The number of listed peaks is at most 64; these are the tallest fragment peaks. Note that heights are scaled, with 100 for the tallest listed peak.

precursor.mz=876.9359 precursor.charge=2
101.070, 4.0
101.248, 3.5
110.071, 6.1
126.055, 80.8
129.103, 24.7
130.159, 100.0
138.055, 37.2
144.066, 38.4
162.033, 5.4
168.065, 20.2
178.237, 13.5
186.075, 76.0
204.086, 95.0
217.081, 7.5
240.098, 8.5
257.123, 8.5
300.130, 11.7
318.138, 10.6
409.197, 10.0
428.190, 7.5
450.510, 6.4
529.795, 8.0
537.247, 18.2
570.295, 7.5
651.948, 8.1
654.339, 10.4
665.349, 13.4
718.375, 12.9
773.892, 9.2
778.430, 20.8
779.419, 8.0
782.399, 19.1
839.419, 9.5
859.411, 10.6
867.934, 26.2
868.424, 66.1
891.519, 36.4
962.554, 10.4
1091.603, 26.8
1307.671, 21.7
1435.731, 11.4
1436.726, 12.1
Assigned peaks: 318.14 -> y3 +QNG, 409.20 -> b3 +DRH, 537.25 -> b4 +Q, 665.35 -> b5 +K, 778.43 -> b6 +L, 891.52 -> b7 +L, 962.55 -> b8 +A, 1091.60 -> b9 +E, 1307.67 -> b11 +SE, 654.34 -> b11 2+, 1435.73 -> b12 +Q, 718.38 -> b12 2+, 782.40 -> b13 2+ +Q, 839.42 -> b14 2+ +N, 300.13 -> y3-H2O, 428.19 -> y4-H2O, 773.89 -> b13-NH3 2+, 867.93 -> p-H2O 2+, 868.42 -> p-NH3 2+, 101.07 -> imm. Q, 110.07 -> imm. H, 1436.73 -> b12 isotope
Putative IDs:
#1 DRHQKLLAESEQQNG - firm
Modified residues: none; Chemical formula: C71H117N25O27; Theoretical neutral mass: 1751.8551 Da; Explained intensity: 40%; From protein: ATP synthase F1 subunit epsilon (LOC103517300, A0A1S3DF84); Location: 96-110; Precursor neutral mass: 1751.857 Da; Order taken from the database: D1-H3, S10-E11

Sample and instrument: Biological source: Diaphorina citri. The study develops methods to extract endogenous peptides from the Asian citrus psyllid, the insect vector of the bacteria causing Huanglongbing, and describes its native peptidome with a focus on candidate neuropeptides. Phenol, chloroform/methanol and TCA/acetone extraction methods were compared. There was no protease digestion in this experiment. The peptides were measured on Orbitrap Fusion Lumos.